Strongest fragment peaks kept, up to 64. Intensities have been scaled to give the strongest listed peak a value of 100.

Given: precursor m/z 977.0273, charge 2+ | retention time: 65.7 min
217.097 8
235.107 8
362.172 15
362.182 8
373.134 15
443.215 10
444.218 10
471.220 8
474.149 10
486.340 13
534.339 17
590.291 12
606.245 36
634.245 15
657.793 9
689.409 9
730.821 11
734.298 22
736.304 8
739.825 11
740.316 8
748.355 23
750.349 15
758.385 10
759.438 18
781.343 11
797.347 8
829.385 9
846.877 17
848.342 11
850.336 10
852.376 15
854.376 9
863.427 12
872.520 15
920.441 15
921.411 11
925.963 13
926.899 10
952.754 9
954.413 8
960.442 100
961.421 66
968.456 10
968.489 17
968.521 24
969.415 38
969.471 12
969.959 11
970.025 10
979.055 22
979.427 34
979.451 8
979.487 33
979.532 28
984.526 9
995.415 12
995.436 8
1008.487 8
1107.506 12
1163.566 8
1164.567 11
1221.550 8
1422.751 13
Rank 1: KLSQQYDAFLASDVVIR
Estimated probability: 0.90
Close rivals: n/a
Modified residues: none
Formula: C88H141N23O27
Monoisotopic mass: 1952.0367 Da
Precursor mass error: +1.7 ppm
Share of listed intensity explained: 8%
Observed mass: 1952.040 Da
Order not shown by the fragments: K1-D7, A8-F9, A11-D13, V14-R17
Peak labels:
- y4, 486.340
- y7, 759.438
- b7, 863.427
- y8, 872.520
- precursor-NH3^2, 968.521

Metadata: The sample was sourced from Adineta vaga. Sample conditions: material: whole animal soluble protein extract. Protease for the digest: trypsin. The instrument was timsTOF Pro.